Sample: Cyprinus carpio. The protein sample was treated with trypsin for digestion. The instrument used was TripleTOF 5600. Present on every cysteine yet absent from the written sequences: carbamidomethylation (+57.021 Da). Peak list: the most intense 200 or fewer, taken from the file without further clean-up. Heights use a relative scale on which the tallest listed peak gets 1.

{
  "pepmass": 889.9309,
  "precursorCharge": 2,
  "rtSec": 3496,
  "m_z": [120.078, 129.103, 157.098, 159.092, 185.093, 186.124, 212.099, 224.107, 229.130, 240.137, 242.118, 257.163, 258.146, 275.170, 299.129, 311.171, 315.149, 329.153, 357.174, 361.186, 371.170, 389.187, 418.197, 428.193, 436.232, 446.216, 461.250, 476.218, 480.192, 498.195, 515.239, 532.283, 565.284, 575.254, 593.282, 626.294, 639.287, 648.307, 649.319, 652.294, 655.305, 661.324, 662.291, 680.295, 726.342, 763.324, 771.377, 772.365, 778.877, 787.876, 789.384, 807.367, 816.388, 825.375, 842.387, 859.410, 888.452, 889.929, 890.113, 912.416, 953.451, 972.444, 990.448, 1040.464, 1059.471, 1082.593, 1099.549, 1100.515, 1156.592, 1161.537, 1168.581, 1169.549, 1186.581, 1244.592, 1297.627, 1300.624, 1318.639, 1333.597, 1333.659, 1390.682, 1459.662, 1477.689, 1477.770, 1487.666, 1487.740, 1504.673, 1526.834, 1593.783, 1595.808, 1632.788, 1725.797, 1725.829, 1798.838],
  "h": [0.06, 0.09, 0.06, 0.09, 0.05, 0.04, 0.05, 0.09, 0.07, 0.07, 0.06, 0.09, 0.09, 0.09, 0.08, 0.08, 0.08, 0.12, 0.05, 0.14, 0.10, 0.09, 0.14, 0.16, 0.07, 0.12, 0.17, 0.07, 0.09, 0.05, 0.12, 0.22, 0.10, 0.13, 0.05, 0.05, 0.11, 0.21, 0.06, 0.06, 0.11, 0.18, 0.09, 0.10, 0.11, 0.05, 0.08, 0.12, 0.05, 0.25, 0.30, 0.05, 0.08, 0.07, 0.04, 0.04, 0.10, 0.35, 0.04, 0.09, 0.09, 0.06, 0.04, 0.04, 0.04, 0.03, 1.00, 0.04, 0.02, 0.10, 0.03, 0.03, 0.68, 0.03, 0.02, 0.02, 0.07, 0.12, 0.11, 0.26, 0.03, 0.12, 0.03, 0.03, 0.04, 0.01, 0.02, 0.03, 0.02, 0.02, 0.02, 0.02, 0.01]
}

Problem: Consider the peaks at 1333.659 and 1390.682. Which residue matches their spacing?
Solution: Observed difference: 57.023. Matching residue: glycine (G). Residue mass: 57.021.

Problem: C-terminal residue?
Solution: Lysine (K)

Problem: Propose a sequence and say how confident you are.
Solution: FGPSGFSPNVQEAWQK
Assignment confidence: 99%
Other contenders: nothing close

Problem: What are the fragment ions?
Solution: 1099.549: y9; 1186.581: y10; 889.929: prec 2+; 789.384: y6; 1390.682: y12; 787.876: y14 2+; 532.283: y4; 661.324: y5; 461.250: y3; 428.193: b5-H2O; 361.186: a4; 575.254: b6-H2O; 1477.689: y13; 772.365: y6-NH3; 1333.659: y11; 371.170: b4-H2O; 680.295: b7; 662.291: b7-H2O; 129.103: y1-H2O; 275.170: y2; 389.187: b4; 159.092: Imm-W; 258.146: y2-NH3; 311.171: internal-PNV; 771.377: y6-H2O; 816.388: y15 2+; 120.078: Imm-F; 972.444: b10-H2O; 357.174: internal-VQE; 185.093: internal-PS; 778.877: y14-H2O 2+; 593.282: b6; 990.448: b10; 1100.515: b11-H2O; 1169.549: y10-NH3; 1168.581: y10-H2O; 1459.662: y13-H2O; 1487.666: b14-NH3; 1504.673: b14

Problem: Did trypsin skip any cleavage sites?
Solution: Zero missed sites.

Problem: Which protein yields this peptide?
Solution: Hemoglobin subunit beta-A/B (P02139), residues 118 to 133 (shared; other genes: 3).

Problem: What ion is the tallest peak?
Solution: m/z 1099.549 is assigned as y9, that is, the last 9 residues (PNVQEAWQK), charge 1+.

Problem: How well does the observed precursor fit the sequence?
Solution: Expected m/z 889.9285; deviation +2.7 ppm.